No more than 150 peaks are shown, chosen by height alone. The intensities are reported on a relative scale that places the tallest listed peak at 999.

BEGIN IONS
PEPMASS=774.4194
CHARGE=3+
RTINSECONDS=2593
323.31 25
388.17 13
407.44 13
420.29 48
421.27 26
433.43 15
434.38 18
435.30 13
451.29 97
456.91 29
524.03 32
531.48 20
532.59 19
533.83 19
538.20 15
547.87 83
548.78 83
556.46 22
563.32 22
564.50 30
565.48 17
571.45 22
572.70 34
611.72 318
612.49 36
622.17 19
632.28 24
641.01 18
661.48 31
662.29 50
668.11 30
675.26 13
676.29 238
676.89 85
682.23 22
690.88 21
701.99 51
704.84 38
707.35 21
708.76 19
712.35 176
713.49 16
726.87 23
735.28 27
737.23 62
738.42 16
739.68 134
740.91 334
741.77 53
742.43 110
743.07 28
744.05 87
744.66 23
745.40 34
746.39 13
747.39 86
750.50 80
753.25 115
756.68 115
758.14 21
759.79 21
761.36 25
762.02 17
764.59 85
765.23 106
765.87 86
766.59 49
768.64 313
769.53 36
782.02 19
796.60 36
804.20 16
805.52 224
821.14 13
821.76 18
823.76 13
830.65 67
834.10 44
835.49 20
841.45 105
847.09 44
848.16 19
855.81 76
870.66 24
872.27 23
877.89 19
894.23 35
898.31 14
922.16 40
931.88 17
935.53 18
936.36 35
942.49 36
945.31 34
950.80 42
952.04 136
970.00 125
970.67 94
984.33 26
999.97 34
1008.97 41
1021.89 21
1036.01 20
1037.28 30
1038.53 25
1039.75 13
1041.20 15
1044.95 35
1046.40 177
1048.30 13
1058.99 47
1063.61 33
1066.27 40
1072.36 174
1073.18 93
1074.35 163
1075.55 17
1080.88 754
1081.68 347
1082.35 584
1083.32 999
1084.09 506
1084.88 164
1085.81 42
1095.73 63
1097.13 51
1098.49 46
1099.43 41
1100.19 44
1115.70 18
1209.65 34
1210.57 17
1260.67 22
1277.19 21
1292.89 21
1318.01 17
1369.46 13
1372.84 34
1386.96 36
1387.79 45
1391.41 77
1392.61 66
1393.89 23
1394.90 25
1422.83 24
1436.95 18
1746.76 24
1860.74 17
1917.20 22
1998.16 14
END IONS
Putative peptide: (+304.21)-DEIK(+304.21)QEEETC(+57.02)K(+304.21)
Match confidence: confident
Modified residues: a TMTpro tag on the N-terminus, a TMTpro tag on K4, carbamidomethylation on C10 and a TMTpro tag on K11 | Precursor mass error: -1.7 ppm | Share of listed intensity explained: 20% | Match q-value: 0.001 | From protein: Remodeling and spacing factor 1 (RSF1, Q96T23) | Position in protein: 416-426 | Species: Homo sapiens | Order taken from the database: E2-I3, T9-C10
Assigned peaks:
- 451.29: y1
- 712.35: y3
- 841.45: y4
- 970.67: y5
- 830.65: y8++
- 420.29: b1
- 662.29: b3
- 547.87: b4++
- 611.72: b5++
- 676.29: b6++
- 740.91: b7++
- 805.52: b8++
- 768.64: p-H2O+++
- 713.49: y3 13C

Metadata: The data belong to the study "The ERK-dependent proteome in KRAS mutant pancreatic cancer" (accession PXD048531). Material from Homo sapiens was analysed. The sample: material: cultured cells; health: pancreatic ductal adenocarcinoma (KRAS mutant); extract: total peptides (global proteome); multiplexed conditions: SCH772984 1 uM vs vehicle (DMSO), 1 h and 24 h; fraction: 8. Protein digestion was performed with trypsin. MS/MS on Orbitrap Fusion Lumos, fragmentation by CID. Fragment tolerance: 0.5 m/z.